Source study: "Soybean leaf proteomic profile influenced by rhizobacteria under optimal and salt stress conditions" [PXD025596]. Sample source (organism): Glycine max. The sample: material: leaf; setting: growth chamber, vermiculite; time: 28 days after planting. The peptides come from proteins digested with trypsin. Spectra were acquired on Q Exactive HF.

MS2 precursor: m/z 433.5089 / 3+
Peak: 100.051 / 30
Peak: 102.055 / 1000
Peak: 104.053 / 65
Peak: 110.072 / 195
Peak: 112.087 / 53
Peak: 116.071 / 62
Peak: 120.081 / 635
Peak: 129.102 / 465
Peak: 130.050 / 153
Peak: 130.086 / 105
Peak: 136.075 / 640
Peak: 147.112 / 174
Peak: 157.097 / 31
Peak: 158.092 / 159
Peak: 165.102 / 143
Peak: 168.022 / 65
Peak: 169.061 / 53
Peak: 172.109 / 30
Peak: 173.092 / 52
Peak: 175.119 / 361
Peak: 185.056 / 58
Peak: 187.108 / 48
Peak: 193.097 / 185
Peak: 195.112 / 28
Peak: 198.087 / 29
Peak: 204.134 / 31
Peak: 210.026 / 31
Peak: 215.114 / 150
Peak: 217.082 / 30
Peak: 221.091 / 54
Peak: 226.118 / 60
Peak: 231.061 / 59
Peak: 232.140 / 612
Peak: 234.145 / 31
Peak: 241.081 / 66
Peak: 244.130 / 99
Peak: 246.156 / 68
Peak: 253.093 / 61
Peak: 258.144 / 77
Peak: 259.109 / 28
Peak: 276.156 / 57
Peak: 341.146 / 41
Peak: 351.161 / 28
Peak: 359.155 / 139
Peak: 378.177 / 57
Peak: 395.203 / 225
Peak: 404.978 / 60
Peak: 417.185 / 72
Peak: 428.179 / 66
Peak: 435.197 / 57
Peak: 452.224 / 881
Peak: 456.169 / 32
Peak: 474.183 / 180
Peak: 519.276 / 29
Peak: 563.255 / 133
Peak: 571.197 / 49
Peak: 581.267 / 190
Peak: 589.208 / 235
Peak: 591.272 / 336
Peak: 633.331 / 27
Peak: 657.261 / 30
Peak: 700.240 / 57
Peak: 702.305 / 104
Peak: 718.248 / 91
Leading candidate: KDDDDEEGYGR
Certainty: high, 99%
Also possible: none found
Modified residues: none | Elemental formula: C51H75N15O25 | Calculated mass: 1297.5059 Da | Protein match: Uncharacterized protein (LOC100802570, I1N675) | Location: 324-334 | Taxon: Glycine max | Residues whose order the peaks leave open: K1-D2
Peak assignments:
Peak: 100.051 / 30 none
Peak: 102.055 / 1000 immonium E
Peak: 104.053 / 65 none
Peak: 110.072 / 195 none
Peak: 112.087 / 53 immonium R-NH3
Peak: 116.071 / 62 none
Peak: 120.081 / 635 none
Peak: 129.102 / 465 none
Peak: 130.050 / 153 none
Peak: 130.086 / 105 none
Peak: 136.075 / 640 immonium Y
Peak: 147.112 / 174 none
Peak: 157.097 / 31 none
Peak: 158.092 / 159 y1-NH3
Peak: 165.102 / 143 none
Peak: 168.022 / 65 none
Peak: 169.061 / 53 none
Peak: 172.109 / 30 none
Peak: 173.092 / 52 none
Peak: 175.119 / 361 y1
Peak: 185.056 / 58 none
Peak: 187.108 / 48 none
Peak: 193.097 / 185 int(GY-CO)
Peak: 195.112 / 28 none
Peak: 198.087 / 29 none
Peak: 204.134 / 31 none
Peak: 210.026 / 31 none
Peak: 215.114 / 150 y2-NH3
Peak: 217.082 / 30 none
Peak: 221.091 / 54 int(GY)
Peak: 226.118 / 60 b2-H2O
Peak: 231.061 / 59 int(DD)
Peak: 232.140 / 612 y2
Peak: 234.145 / 31 none
Peak: 241.081 / 66 none
Peak: 244.130 / 99 b2
Peak: 246.156 / 68 none
Peak: 253.093 / 61 none
Peak: 258.144 / 77 none
Peak: 259.109 / 28 none
Peak: 276.156 / 57 none
Peak: 341.146 / 41 b3-H2O
Peak: 351.161 / 28 none
Peak: 359.155 / 139 b3
Peak: 378.177 / 57 y3-NH3
Peak: 395.203 / 225 y3
Peak: 404.978 / 60 none
Peak: 417.185 / 72 none
Peak: 428.179 / 66 none
Peak: 435.197 / 57 y4-NH3
Peak: 452.224 / 881 y4
Peak: 456.169 / 32 b4-H2O
Peak: 474.183 / 180 b4
Peak: 519.276 / 29 none
Peak: 563.255 / 133 y5-H2O
Peak: 571.197 / 49 b5-H2O
Peak: 581.267 / 190 y5
Peak: 589.208 / 235 b5
Peak: 591.272 / 336 none
Peak: 633.331 / 27 none
Peak: 657.261 / 30 none
Peak: 700.240 / 57 b6-H2O
Peak: 702.305 / 104 none
Peak: 718.248 / 91 b6